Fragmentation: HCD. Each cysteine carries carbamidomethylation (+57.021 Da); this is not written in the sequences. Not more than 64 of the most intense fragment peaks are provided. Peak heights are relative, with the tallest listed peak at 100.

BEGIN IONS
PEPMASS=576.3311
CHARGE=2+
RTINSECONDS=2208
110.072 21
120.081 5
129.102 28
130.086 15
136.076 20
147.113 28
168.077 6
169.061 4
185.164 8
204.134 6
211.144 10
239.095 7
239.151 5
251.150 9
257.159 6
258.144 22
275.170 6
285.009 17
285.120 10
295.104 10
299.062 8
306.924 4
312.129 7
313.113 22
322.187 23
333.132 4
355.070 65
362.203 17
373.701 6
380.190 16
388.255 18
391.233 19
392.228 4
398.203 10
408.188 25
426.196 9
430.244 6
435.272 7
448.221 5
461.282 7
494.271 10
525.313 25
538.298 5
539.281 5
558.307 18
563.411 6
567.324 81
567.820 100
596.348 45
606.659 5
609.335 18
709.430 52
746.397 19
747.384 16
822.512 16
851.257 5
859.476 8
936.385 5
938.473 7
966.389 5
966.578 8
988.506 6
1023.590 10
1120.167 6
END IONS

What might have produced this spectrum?
QGGSILAHIQK (confidence 99%)

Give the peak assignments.
y1 147.113 | y2 275.170 | y3 388.255 | y4 525.313 | y5 596.348 | y6 709.430 | y7 822.512 | y9 966.578 | y10 1023.590 | y1-H2O 129.102 | y1-NH3 130.086 | y2-H2O 257.159 | y2-NH3 258.144 | b2-H2O 168.077 | b2-NH3 169.061 | b4-H2O 312.129 | b4-NH3 313.113 | b5-NH3 426.196 | b6-H2O 538.298 | b6-NH3 539.281 | b7-H2O 609.335 | b8-H2O 746.397 | b8-NH3 747.384 | b8-H2O²⁺ 373.701 | b9-H2O 859.476 | b9-H2O²⁺ 430.244 | b10-NH3 988.506 | b10-H2O²⁺ 494.271 | p-H2O²⁺ 567.324 | p-NH3²⁺ 567.820 | internal HI 251.150 | internal LAH 322.187 | internal ILAH 435.272 | Imm-H 110.072

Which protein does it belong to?
MAP kinase-interacting serine/threonine-protein kinase 1 (MKNK1, Q9BUB5), residues 128 to 138.

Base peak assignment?
The signal at m/z 567.820 corresponds to p-NH3²⁺, namely the whole peptide after loss of ammonia.

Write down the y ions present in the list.
y1, y2, y3, y4, y5, y6, y7, y9 and y10.